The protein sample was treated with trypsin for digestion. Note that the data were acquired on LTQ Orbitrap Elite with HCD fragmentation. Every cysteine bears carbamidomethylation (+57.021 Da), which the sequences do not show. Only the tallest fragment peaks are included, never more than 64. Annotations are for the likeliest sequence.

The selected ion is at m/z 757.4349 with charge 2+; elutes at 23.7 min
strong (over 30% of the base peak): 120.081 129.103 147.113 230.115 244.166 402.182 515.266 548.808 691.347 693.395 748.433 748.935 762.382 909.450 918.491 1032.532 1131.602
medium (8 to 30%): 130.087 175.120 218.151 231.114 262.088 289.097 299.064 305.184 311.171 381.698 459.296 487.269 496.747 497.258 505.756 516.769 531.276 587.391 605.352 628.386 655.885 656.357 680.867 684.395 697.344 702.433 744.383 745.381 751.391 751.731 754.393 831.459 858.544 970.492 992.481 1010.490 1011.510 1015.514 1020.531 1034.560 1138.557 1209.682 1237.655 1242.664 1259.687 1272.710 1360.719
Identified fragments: 147.113: y1 +K, 305.184: y3 +TG, 858.544: y8, 656.357: b5, 548.808: b9^2+, 1209.682: b10 +I, 605.352: b10^2+, 655.885: b11^2+ +T, 684.395: b12^2+ +G, 129.103: y1-18, 130.087: y1-17, 748.433: precursor-18^2+, 748.935: precursor-17^2+
Putative IDs:
1. IRRDDEVIVITGK: fairly high
Modified residues: none
Explained intensity: 24%
Bonds covered: 5 of 12
Neutral mass: 1512.855 Da
Stretches of unproven order: I1-D5, E6-V9